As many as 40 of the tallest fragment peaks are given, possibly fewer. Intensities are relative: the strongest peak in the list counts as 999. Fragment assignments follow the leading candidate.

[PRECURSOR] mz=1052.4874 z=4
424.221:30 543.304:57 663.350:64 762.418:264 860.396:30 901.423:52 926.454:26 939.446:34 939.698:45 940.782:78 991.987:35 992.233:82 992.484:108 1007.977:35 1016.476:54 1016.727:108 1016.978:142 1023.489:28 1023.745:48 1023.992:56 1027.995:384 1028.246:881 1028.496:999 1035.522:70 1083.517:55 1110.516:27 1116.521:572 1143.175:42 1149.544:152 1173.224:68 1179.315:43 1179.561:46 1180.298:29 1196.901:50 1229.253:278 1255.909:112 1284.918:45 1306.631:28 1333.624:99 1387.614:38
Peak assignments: y10 1149.544 | y12 1333.624 | y16++ 901.423 | y26+++ 940.782 | y31+++ 1116.521 | y33+++ 1173.224 | y34+++ 1196.901 | y35+++ 1229.253 | y36+++ 1284.918 | y38++++ 1016.476 | b9 860.396 | b14 1387.614 | b5-H3PO4 424.221 | b8-H3PO4 663.350 | b9-H3PO4 762.418 | b10-H2O 939.446 | parent-H3PO4++++ 1027.995 | y38++++ isotope 1016.727 | y38++++ 2nd isotope 1016.978 | parent-H3PO4++++ isotope 1028.246 | parent-H3PO4++++ 2nd isotope 1028.496
Possible peptides:
#1 SGPLS(ph)PAAVPGNQMPPRPPSGQSDSIMHPSMNQSSIAQDR | 0.65
#2 S(ph)GPLSPAAVPGNQMPPRPPSGQSDSIMHPSMNQSSIAQDR | 0.25
The peaks do not settle the modification site.
Source protein: AT-rich interactive domain-containing protein 1A (Arid1a, A2BH40)
Protein positions: 712-751
Species: Mus musculus
Neutral mass: 4205.920 Da

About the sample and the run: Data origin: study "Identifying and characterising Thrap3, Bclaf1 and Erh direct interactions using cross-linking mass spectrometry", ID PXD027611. In terms of species, the sample is from Mus musculus. Nuclear extract anti-ARID1A IP on Protein G Dynabeads, on-bead DSSO cross-linking, Tris quench, LysC/trypsin digestion, high-pH reversed-phase fractionation (8 fractions), nanoLC C18 Orbitrap Lumos, CID-MS2/MS3 targeted on DSSO mass difference. Sample details: strain: mouse embryonic stem cells; material: nuclear extract; treatment: DSSO cross-linking; extract: anti-ARID1A immunoprecipitation, high-pH reversed-phase fractionated. The peptides come from proteins digested with trypsin. Note that the data were acquired on Orbitrap Fusion Lumos with CID fragmentation.